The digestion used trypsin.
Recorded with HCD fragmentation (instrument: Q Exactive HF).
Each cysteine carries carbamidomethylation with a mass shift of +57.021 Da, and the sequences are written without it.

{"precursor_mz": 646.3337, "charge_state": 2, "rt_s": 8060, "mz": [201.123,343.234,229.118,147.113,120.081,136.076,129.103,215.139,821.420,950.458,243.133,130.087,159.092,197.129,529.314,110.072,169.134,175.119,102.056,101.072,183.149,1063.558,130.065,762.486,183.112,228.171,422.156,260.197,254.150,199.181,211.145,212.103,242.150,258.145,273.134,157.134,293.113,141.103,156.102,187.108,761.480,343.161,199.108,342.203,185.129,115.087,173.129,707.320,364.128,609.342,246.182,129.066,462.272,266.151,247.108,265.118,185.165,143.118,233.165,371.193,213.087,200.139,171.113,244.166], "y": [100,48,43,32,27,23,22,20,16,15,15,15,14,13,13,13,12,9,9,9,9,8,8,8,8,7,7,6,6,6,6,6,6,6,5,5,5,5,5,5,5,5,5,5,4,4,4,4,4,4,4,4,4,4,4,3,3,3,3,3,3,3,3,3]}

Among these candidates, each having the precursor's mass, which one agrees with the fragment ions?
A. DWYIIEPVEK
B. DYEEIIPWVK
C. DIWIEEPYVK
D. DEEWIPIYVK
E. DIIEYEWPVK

Result: E, DIIEYEWPVK. Tally of matched b and y ions: 1 for A, 3 for B, 4 for C, 2 for D and 8 for E.

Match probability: 0.99
Interpreted peaks:
- 147.113: y1
- 246.182: y2
- 343.234: y3
- 529.314: y4
- 821.420: y6
- 950.458: y7
- 229.118: b2
- 342.203: b3
- 129.103: y1-H2O
- 130.087: y1-NH3
- 228.171: y2-H2O
- 201.123: a2
- 169.134: int. PV-CO
- 197.129: int. PV
- 215.139: int. IE-CO
- 243.133: int. IE
- 265.118: int. EY-CO
- 293.113: int. EY
- 422.156: int. EYE
- 102.056: imm. E
- 136.076: imm. Y
- 159.092: imm. W